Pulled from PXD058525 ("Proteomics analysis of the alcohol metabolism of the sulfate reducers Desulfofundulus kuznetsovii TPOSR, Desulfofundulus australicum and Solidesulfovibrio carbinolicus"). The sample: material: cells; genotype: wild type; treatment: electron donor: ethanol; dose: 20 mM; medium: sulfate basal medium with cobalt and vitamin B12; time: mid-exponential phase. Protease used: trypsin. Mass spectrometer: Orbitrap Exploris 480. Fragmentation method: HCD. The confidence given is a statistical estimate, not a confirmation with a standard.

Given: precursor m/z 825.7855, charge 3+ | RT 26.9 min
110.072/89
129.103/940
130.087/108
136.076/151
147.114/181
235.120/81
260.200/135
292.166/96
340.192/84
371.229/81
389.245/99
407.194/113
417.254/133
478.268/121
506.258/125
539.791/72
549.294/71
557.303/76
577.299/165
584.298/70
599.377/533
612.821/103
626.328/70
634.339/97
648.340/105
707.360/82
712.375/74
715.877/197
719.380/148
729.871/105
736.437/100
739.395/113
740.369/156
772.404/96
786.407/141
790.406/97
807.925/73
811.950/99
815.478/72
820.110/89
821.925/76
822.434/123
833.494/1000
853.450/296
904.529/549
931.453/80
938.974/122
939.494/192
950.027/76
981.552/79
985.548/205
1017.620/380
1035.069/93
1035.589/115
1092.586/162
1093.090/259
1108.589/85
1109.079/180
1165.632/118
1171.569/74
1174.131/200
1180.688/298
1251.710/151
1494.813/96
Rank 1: KYDVAYLKDQAYLAPHPIELK
Chance of being right: 99%
Next best: -
Elemental formula: C117H179N27O32 | Calculated monoisotopic mass: 2474.3209 Da | Mass error: +5.5 ppm | Cleavages seen: 18 of 20 | Protein: DUF1722 domain-containing protein (C3Y92_13615, A0A4P6HME1) | Protein positions: 294-314 | Precursor neutral mass: 2474.335 Da | Order not fixed by the main ion series: D9-Q10, P17-I18
Identified fragments: 147.114 (y1), 260.200 (y2), 389.245 (y3), 599.377 (y5), 736.437 (y6), 833.494 (y7), 417.254 (y7^2), 904.529 (y8), 1017.620 (y9), 1180.688 (y10), 1251.710 (y11), 1494.813 (y13), 811.950 (y14^2), 950.027 (y16^2), 985.548 (y17^2), 1035.069 (y18^2), 1092.586 (y19^2), 1174.131 (y20^2), 292.166 (b2), 407.194 (b3), 506.258 (b4), 577.299 (b5), 740.369 (b6), 853.450 (b7), 981.552 (b8), 612.821 (b10^2), 648.340 (b11^2), 729.871 (b12^2), 786.407 (b13^2), 821.925 (b14^2), 938.974 (b16^2), 1108.589 (b19^2), 129.103 (y1-H2O), 130.087 (y1-NH3), 371.229 (y3-H2O), 815.478 (y7-H2O), 739.395 (y13-NH3^2), 1165.632 (y20-NH3^2), 539.791 (b9-H2O^2), 478.268 (a4), 712.375 (a6), 820.110 (p-NH3^3), 235.120 (int. PH), 110.072 (imm. H), 136.076 (imm. Y), 1093.090 (y19^2 iso1)